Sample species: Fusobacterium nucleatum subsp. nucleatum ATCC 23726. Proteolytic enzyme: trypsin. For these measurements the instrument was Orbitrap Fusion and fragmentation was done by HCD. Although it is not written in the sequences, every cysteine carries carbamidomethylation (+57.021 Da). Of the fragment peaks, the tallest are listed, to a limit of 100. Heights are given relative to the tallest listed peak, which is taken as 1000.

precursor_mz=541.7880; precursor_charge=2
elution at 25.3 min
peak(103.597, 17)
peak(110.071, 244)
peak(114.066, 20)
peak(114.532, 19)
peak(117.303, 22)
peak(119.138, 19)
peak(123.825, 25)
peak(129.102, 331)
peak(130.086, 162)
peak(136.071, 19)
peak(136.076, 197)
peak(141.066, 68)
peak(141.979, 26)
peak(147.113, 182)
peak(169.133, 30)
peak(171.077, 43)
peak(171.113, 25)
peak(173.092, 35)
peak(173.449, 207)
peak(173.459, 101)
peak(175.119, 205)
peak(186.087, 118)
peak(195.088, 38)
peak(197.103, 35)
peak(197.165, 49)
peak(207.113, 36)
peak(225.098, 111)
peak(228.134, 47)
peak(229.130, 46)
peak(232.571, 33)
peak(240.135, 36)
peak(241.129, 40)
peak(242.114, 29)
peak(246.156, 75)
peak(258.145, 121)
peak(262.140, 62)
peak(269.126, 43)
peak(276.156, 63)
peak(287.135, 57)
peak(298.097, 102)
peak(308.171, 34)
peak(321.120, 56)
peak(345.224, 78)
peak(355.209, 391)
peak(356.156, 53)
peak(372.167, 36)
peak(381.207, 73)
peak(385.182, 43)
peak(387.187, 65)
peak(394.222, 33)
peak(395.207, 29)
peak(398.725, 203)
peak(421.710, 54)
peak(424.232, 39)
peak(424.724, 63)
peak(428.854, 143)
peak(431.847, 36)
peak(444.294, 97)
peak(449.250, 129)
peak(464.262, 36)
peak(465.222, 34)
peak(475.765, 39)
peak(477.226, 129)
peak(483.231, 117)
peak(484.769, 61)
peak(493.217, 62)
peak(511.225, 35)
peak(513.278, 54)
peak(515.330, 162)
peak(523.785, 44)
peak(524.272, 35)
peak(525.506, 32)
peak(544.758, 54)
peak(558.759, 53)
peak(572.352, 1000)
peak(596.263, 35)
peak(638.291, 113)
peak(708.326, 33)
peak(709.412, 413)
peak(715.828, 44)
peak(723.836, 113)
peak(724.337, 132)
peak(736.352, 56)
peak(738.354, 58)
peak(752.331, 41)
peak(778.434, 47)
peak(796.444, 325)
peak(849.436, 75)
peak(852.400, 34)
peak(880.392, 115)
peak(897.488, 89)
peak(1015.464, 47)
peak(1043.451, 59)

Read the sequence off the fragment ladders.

A neutral mass of 1081.561 Da follows from the precursor at m/z 541.7880 with charge 2+.

Take water plus a proton (19.018) as the start and read the y series from the C-terminus:
y1 175.119: +156.101 = R
y2 246.156: +71.037 = A
y3 345.224: +99.068 = V
y4 444.294: +99.070 = V
y5 515.330: +71.036 = A
y6 572.352: +57.022 = G
y7 709.412: +137.060 = H
y8 796.444: +87.032 = S
y9 897.488: +101.044 = T
Beyond the last y ion, up to the whole peptide (MH+): 185.08 = possibly A + N, or G + Q (order not shown)

b series (read from the N-terminus; start 1.007, a proton):
b? 186.087: +185.080 = possibly A + N, or G + Q (order not shown)
b? 287.135: +101.048 = T
b? 511.225: +224.090 = possibly H + S (order not shown)
b? 738.354: +227.129 = possibly A + R, or L/I + N, or Q + V (order not shown)
What remains between the final b ion and the whole peptide (MH+, less water)? 326.20 = a stretch of undetermined residues

Reading, N- to C-terminus: {185.080}TSHGAVVAR (unresolved stretches are given as masses).

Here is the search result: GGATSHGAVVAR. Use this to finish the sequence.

185.080 = GGA (calculated 185.080)
Its calculated mass is 1081.563 Da, and the precursor gives 1081.561.

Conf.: 99%
Peak assignments:
ion	m/z
imm H	110.071
internal-AV	171.113
internal-AT	173.092
y1	175.119
b3	186.087
internal-HG	195.088
internal-SH-CO	197.103
internal-SH	225.098
internal-GAV	228.134
y2-NH3	229.130
y2	246.156
b4-H2O	269.126
b4	287.135
y3	345.224
y7²⁺	355.209
b5-H2O	356.156
y8²⁺	398.725
y4	444.294
y9²⁺	449.250
y10-H2O²⁺	475.765
a6	483.231
y10²⁺	484.769
b6-H2O	493.217
b6	511.225
y11²⁺	513.278
y5	515.330
y6	572.352
y7	709.412
b9	738.354
y8-H2O	778.434
y8	796.444
y9	897.488